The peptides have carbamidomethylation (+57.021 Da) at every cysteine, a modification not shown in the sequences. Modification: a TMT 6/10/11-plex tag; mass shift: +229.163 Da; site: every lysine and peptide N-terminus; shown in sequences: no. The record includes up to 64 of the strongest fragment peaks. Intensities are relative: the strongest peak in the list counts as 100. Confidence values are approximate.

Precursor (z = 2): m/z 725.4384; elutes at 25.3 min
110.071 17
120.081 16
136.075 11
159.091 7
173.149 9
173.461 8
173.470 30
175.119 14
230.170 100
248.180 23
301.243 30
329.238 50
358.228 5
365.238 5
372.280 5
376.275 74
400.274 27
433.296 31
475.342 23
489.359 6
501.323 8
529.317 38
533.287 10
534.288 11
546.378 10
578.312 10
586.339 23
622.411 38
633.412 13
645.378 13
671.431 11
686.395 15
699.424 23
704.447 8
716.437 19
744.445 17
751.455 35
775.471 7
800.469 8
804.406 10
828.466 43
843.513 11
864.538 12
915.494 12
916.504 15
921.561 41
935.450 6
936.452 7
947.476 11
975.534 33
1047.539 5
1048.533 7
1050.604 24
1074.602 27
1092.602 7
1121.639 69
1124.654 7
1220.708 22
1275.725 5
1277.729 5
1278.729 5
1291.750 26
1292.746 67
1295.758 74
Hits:
- VAEGIEFVK - confident
Modified residues: only the fixed ones
Chemical formula: C62[13C]8H114N12[15N]2O18
Precursor mass error: -1.5 ppm
Matched intensity: 57%
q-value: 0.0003
Taxon: Chaetomium thermophilum
Order not shown by the fragments: none
Fragment annotation:
intact tag 230.170
y1 376.275
y8 1121.639
b1 329.238
b6 828.466
y6 921.561
b3 529.317
y3 622.411
y4 751.455
b7 975.534
a1 301.243
b2 400.274
b8 1074.602
y7 1050.604
b5 699.424
y2 475.342
b4 586.339
precursor-H2O 2+ 716.437
imm. F 120.081
y5 864.538
a5 671.431
a6 800.469
a3 501.323
a2 372.280

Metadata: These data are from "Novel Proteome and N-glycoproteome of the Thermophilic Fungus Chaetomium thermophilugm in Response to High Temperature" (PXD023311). The sample was sourced from Thermochaetoides thermophila. Digestion of the proteins employed trypsin. Fragmentation was carried out by HCD, with Q Exactive Plus as the instrument.